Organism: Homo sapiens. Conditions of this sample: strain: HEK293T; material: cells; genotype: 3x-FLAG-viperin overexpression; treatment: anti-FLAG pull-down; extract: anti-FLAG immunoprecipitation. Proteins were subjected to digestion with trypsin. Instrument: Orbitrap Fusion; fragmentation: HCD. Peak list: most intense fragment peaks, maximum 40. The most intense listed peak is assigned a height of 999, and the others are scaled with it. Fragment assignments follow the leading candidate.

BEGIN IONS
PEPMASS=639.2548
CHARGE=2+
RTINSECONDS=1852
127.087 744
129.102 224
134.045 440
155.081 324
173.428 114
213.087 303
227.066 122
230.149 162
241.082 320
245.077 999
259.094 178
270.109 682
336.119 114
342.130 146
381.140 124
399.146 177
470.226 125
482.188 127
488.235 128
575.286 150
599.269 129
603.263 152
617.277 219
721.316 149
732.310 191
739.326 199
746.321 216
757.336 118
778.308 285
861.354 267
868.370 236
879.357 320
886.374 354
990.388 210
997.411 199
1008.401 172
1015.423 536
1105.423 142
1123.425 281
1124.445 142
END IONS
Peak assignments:
134.05 → y1 +D
778.31 → y6
879.36 → y7 +T
1008.40 → y8 +E
1123.43 → y9 +D
155.08 → b2 +GP
270.11 → b3 +D
399.15 → b4 +E
757.34 → b7 +TKE
886.37 → b8 +E
1015.42 → b9 +E
245.08 → y2-H2O
861.35 → y7-H2O
990.39 → y8-H2O
1105.42 → y9-H2O
381.14 → b4-H2O
482.19 → b5-H2O
739.33 → b7-H2O
868.37 → b8-H2O
997.41 → b9-H2O
127.09 → a2
213.09 → int PD
230.15 → int TK
241.08 → int EE-H2O
259.09 → int EE
342.13 → int PDE
488.24 → int ETKE
Peptide candidates:
- GPDETKEEEED, almost certain, 99%
Modified residues: none
Calculated mass: 1276.4943 Da
Mass error: +0.6 ppm
Share of listed intensity explained: 80%
Backbone bonds with an ion: 8 of 10
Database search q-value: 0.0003
Measured neutral mass: 1276.495 Da